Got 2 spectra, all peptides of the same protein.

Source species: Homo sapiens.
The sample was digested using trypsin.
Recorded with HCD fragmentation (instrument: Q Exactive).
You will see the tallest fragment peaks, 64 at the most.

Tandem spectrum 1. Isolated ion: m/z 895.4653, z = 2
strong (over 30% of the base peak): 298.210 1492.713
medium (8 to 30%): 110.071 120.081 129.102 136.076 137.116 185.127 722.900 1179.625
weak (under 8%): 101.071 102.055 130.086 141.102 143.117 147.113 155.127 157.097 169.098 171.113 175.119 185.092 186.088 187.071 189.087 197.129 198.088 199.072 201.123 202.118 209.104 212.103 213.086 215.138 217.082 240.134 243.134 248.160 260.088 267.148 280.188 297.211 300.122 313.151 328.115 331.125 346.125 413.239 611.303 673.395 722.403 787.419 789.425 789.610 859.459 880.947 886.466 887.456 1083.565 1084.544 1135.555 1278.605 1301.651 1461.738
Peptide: SEEVR[+10.0083]PNIAEIEDIR[+10.0083]
Confidence: very strong
Assigned peaks: {"185.127": "y1", "298.210": "y2", "413.239": "y3", "1179.625": "y10", "722.900": "y12^2", "787.419": "y13^2", "217.082": "b2", "346.125": "b3", "611.303": "b5", "1135.555": "b10", "1492.713": "b13", "199.072": "b2-18", "328.115": "b3-18", "189.087": "a2", "886.466": "precursor-18^2", "212.103": "int PN", "215.138": "int EI-28", "243.134": "int EI", "102.055": "immonium E"}

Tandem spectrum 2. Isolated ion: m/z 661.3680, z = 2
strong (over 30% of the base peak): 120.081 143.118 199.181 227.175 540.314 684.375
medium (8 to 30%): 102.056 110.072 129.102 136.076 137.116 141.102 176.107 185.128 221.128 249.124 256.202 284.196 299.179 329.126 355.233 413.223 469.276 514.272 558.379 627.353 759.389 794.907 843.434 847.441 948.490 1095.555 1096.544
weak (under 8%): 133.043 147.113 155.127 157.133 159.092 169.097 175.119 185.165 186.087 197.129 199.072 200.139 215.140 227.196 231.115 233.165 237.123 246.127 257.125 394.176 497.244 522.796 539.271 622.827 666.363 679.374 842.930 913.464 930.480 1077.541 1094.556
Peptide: LIFTYGLTNSGK[+8.0142]
Confidence: very strong
Assigned peaks: {"155.127": "y1", "299.179": "y3", "413.223": "y4", "514.272": "y5", "627.353": "y6", "684.375": "y7", "847.441": "y8", "948.490": "y9", "1095.555": "y10", "227.175": "b2", "137.116": "y1-18", "497.244": "y5-17", "666.363": "y7-18", "930.480": "y9-18", "1077.541": "y10-18", "539.271": "y10-18^2", "199.181": "a2", "197.129": "int LT-18", "215.140": "int LT", "221.128": "int FT-28", "231.115": "int FT-18", "249.124": "int FT", "120.081": "immonium F", "136.076": "immonium Y"}

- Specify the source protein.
  Kinesin-like protein KIF20B (KIF20B, Q96Q89).